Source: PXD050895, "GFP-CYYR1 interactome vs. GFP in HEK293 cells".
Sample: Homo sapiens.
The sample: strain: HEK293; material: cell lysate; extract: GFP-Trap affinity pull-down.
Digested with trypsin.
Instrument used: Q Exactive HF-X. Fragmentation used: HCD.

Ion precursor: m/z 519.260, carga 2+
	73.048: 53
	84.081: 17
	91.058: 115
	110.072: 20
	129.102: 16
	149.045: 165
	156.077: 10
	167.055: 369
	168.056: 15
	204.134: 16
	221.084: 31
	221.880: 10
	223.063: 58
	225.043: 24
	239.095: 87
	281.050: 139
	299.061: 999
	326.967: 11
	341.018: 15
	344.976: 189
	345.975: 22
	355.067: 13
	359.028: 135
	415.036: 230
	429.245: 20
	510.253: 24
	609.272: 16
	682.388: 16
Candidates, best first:
1. GGGGDHKPQGK - 0.60
2. something else - 0.40
Precursor neutral mass: 1036.505 Da
Peak identities: 204.13 y2, 429.25 y4, 609.27 b7, 129.10 y1-H2O, 510.25 prec-H2O++, 84.08 imm. K-NH3, 110.07 imm. H